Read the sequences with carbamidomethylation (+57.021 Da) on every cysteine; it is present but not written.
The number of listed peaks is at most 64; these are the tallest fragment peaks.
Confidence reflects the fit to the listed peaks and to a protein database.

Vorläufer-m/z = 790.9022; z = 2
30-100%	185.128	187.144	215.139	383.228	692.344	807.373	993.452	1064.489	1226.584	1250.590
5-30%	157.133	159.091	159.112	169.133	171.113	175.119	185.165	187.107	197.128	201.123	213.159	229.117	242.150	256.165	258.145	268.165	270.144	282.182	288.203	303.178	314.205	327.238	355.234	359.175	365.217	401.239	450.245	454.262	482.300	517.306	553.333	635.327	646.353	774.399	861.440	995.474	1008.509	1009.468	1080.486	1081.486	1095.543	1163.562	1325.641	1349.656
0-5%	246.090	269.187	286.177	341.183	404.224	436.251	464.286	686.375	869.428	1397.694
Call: IAAVMSFSQELTQR
Conf.: fairly confident
Modifications: none | Formula: C68H113N19O22S | Matched intensity: 30% | Protein's organism: Ruegeria pomeroyi | Neutral mass: 1579.790 Da | Residues the ladder does not order: I1-A2
Matched peaks: 157.133 [a2], 175.119 [y1], 185.128 [b2], 242.150 [int AAV], 256.165 [b3], 303.178 [y2], 327.238 [a4], 355.234 [b4], 404.224 [y3], 517.306 [y4], 646.353 [y5], 774.399 [y6], 861.440 [y7], 1008.509 [y8], 1064.489 [b10], 1095.543 [y9], 1226.584 [y10], 1325.641 [y11]

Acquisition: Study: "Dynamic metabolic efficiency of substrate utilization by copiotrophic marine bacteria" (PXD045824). The study's record names Alteromonas macleodii and Ruegeria pomeroyi DSS-3. Experimental condition: strain: DSS-3; material: cells; medium: acetate. The protease used was trypsin. The instrument used was Orbitrap Fusion.